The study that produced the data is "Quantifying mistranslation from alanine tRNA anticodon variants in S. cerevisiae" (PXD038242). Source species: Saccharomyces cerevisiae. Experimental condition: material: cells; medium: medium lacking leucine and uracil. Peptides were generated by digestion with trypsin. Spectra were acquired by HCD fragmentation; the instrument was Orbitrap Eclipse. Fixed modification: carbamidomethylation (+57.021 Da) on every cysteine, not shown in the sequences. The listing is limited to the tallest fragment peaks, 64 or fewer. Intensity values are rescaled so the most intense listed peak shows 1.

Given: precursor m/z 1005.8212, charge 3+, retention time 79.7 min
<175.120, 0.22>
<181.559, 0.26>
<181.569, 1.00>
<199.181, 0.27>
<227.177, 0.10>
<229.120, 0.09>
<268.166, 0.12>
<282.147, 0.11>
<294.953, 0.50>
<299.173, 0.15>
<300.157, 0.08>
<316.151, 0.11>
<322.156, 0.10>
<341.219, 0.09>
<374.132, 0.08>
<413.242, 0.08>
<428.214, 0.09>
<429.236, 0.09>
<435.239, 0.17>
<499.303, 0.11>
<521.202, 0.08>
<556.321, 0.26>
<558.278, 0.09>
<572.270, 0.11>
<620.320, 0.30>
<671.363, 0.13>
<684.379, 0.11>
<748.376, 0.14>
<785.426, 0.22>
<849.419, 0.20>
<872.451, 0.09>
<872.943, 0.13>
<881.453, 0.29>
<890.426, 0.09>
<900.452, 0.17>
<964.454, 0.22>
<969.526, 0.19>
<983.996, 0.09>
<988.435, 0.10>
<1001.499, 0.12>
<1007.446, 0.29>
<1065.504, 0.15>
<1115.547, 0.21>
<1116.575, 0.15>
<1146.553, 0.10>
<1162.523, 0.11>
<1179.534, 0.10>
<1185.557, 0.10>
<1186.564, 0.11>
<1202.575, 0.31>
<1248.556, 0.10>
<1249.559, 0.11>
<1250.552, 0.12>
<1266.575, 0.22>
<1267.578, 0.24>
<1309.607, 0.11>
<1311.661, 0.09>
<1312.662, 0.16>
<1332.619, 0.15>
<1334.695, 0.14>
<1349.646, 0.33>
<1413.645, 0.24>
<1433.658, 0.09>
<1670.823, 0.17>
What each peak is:
  175.120 y1
  322.156 y2
  435.239 y3
  620.320 y5
  748.376 y6
  849.419 y7
  964.454 y8
  1065.504 y9
  1179.534 y10
  1266.575 y11
  1413.645 y12
  227.177 b2
  429.236 b4
  671.363 b6
  969.526 b8
  499.303 y4-64
  556.321 y5-64
  684.379 y6-64
  785.426 y7-64
  900.452 y8-64
  1001.499 y9-64
  1115.547 y10-64
  1162.523 y10-17
  1202.575 y11-64
  1248.556 y11-18
  1249.559 y11-17
  1349.646 y12-64
  199.181 a2
  299.173 internal GQL
  316.151 internal LSD
  374.132 internal SDGN
  413.242 internal LEK(ac)
  428.214 internal EK(ac)Q
  1250.552 y11-17 13C
  1267.578 y11 13C
Candidates:
1. LLSDLEK(ac)QFSDGNIFSNTDTQGQLM(ox)R (99%)
Mods: acetylation on K7 and oxidation on M25; Calculated mass: 3014.4291 Da; Precursor mass error: +4.2 ppm; Intensity explained: 54%; Protein match: Vacuolar-sorting protein BRO1 (BRO1, P48582); Position in protein: 412-437; Measured neutral mass: 3014.442 Da